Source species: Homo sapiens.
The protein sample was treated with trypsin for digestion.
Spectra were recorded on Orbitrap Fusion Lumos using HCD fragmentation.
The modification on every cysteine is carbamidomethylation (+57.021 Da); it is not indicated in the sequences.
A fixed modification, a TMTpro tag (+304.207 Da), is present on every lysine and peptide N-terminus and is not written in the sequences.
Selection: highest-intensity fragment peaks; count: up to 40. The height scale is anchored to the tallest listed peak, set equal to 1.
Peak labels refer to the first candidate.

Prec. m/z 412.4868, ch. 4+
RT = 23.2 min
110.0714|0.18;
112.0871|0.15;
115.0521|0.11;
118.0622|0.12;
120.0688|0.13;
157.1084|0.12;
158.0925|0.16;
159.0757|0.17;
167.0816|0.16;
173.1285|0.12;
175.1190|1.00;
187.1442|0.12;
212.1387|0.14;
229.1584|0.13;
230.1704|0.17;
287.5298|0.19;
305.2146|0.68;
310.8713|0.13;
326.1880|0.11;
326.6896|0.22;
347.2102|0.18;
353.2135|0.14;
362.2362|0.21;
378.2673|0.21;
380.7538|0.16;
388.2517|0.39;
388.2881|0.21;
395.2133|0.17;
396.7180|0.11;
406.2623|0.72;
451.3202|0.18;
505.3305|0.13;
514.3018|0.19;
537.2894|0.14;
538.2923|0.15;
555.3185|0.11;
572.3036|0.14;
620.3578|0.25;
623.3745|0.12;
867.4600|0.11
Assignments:
mz,ion
175.1190,y1
406.2623,b1
305.2146,cleaved tag
620.3578,b3
378.2673,a1
287.5298,y4+++
158.0925,y1-NH3
112.0871,R-NH3 immonium
505.3305,b2
157.1084,y1-H2O
Candidate: TVDS[Phospho]PKRR [98%]
Modified residues: phosphorylation on S4; Elemental formula: C55[13C]14H122N17[15N]4O22P; Calculated mass: 1645.9162 Da; Matched intensity: 43%; Protein: Cyclin-dependent kinase 12 (CDK12, Q9NYV4); Observed mass: 1645.918 Da